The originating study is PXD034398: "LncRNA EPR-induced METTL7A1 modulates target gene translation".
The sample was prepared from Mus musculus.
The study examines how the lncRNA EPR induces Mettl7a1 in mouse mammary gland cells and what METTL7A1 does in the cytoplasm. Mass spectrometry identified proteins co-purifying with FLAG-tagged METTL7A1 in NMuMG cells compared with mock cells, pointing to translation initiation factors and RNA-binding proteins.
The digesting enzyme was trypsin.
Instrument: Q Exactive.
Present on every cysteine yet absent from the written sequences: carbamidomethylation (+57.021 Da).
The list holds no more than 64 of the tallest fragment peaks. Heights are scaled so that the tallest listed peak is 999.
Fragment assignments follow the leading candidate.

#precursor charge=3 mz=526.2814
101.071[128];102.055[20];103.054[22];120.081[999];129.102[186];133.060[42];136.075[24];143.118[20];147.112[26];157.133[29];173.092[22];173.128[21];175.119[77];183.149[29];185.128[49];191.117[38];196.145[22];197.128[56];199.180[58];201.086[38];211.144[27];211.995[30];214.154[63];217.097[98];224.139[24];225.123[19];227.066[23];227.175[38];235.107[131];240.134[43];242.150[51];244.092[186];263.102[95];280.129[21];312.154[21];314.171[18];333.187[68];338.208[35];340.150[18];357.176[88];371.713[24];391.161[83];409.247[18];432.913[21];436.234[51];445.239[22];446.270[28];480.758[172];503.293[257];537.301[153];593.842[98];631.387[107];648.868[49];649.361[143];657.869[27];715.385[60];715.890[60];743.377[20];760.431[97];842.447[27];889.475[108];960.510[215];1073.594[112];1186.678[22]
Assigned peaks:
y1 +R 175.119
y3 +SA 333.187
y4 +I 446.270
y5 +G 503.293
y6 +K 631.387
y7 +E 760.431
y8 +E 889.475
y8^2 445.239
y9 +A 960.510
y9^2 480.758
y10 +L 1073.594
y10^2 537.301
y11 +L 1186.678
y11^2 593.842
y12^2 +Q 657.869
y13^2 +D 715.385
b2 +FD 263.102
b3 +Q 391.161
y7-H2O^2 371.713
y8-H2O^2 436.234
y12-H2O^2 648.868
y12-NH3^2 649.361
a2 235.107
LA-CO internal 157.133
AE-CO internal 173.092
LA internal 185.128
LL-CO internal 199.180
AE internal 201.086
QL-CO internal 214.154
LL internal 227.175
QL internal 242.150
DQ internal 244.092
LAE internal 314.171
DQL internal 357.176
imm(Q) 101.071
imm(E) 102.055
imm(F) 120.081
y13^2 iso1 715.890
Best hit: FDQLLAEEKGISAR [confident]
Modified residues: none
Calculated mass: 1575.8257 Da
Mass error: -2.1 ppm
Bonds covered: 12 of 13
From protein: Myosin-10 (Myh10, Q61879)
Species: Mus musculus
Order taken from the database: S12-A13